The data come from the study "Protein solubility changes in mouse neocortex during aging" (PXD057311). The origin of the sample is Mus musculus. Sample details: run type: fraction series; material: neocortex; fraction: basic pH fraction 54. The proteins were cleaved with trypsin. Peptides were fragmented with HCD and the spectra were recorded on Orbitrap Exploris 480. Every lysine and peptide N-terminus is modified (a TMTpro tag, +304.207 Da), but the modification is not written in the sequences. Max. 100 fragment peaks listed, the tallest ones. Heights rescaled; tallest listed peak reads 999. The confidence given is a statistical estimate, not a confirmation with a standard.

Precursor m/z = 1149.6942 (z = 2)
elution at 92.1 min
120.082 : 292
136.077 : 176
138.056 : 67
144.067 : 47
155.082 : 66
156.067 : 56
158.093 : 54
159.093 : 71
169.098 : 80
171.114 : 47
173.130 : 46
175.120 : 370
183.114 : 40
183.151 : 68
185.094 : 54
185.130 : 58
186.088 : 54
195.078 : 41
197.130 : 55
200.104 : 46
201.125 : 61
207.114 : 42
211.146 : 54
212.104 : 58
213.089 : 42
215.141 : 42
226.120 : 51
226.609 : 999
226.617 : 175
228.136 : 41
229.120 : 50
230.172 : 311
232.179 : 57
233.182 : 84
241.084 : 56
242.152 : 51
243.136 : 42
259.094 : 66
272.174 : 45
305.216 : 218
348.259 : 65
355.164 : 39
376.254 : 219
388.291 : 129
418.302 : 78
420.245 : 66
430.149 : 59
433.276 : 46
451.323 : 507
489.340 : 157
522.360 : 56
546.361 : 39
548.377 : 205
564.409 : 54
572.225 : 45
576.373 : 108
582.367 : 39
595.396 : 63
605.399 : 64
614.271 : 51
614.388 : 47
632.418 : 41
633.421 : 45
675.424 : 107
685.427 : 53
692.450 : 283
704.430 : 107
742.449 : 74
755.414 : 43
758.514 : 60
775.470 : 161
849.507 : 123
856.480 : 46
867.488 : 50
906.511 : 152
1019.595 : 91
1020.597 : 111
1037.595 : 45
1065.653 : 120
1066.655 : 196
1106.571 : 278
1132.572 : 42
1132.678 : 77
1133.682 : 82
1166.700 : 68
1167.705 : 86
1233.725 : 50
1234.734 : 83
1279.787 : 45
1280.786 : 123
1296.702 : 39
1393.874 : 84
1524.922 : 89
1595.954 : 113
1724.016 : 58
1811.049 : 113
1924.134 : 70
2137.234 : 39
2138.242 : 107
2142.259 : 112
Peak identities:
y1 +R	175.120
y5	595.396
y6 +P	692.450
y9 +PYL	1065.653
y10 +T	1166.700
y11 +L	1279.787
b1 +A	376.254
b2 +L	489.340
b3 +S	576.373
b4 +Q	704.430
b5 +A	775.470
b6 +M	906.511
b7 +L	1019.595
b8 +L	1132.678
b9 +T	1233.725
y1-NH3	158.093
y6-NH3	675.424
a1	348.259
a3	548.377
imm Y	136.077
cleaved tag	305.216
b7 13C	1020.597
b8 13C	1133.682
y10 13C	1167.705
Candidate: ALSQAMLLTPYLPPPLLR [0.99]
Mods: only the fixed ones
Formula: C102[13C]7H181N23[15N]2O26S
Precursor mass error: +10.1 ppm
Intensity explained: 31%
Cleavages seen: 12 of 17
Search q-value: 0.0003
Protein: LETM1 domain-containing protein 1 (Letmd1, Q924L1)
Taxon: Mus musculus
Precursor neutral mass: 2297.374 Da
Order taken from the database: P10-L12, P14-L17